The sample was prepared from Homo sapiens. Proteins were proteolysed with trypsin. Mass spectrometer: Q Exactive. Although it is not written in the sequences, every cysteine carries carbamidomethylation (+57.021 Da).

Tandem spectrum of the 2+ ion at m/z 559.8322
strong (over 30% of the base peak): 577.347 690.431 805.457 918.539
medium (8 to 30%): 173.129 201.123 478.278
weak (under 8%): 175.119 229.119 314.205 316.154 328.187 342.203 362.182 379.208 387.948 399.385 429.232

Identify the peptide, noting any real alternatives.
SLLDLVVFGR
Certainty: 0.99
Also possible: none found

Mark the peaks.
175.119 y1 +R; 379.208 y3 +FG; 478.278 y4 +V; 577.347 y5 +V; 690.431 y6 +L; 805.457 y7 +D; 918.539 y8 +L; 201.123 b2 +SL; 314.205 b3 +L; 429.232 b4 +D; 362.182 y3-NH3; 173.129 a2; 229.119 int LD; 328.187 int DLV; 342.203 int LLD